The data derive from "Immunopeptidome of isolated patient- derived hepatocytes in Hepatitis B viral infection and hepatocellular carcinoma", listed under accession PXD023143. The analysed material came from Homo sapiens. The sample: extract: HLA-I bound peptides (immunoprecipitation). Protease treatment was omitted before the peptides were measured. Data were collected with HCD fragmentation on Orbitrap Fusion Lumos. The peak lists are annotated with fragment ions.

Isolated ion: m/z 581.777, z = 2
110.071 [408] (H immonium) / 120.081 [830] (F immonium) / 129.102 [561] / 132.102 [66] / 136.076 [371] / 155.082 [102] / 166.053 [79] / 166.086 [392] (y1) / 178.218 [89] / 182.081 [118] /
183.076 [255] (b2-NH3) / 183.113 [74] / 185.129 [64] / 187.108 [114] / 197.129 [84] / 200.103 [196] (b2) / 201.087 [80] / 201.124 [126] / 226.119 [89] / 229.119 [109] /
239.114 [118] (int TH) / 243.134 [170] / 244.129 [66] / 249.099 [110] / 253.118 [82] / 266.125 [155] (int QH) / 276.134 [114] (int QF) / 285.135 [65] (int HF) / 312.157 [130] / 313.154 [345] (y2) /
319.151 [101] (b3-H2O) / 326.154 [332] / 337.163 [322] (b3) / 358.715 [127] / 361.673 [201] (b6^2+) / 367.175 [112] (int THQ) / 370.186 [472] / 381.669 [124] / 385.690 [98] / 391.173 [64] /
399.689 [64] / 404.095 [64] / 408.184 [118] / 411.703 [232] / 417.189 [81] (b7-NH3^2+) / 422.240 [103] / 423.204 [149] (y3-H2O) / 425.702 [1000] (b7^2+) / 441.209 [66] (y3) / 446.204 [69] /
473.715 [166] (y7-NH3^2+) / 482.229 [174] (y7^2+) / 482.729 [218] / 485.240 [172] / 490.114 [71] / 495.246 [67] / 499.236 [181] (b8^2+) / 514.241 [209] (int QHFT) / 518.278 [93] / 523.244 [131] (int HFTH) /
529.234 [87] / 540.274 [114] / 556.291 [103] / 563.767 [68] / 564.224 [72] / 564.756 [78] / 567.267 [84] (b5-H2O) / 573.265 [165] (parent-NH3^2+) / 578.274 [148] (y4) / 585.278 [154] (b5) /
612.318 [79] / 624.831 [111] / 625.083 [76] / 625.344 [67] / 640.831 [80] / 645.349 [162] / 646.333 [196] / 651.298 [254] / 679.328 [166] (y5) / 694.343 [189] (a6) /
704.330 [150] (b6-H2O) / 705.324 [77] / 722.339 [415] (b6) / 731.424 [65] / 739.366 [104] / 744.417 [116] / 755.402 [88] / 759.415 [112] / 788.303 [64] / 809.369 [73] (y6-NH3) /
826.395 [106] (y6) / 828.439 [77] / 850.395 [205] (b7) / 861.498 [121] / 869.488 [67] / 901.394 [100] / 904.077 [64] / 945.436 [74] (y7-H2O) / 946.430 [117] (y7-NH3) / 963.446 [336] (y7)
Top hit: AQHFTHQFF (confidence 99%)
Molecular formula: C56H71N15O13; Matched intensity: 51%; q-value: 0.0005; Measured neutral mass: 1161.539 Da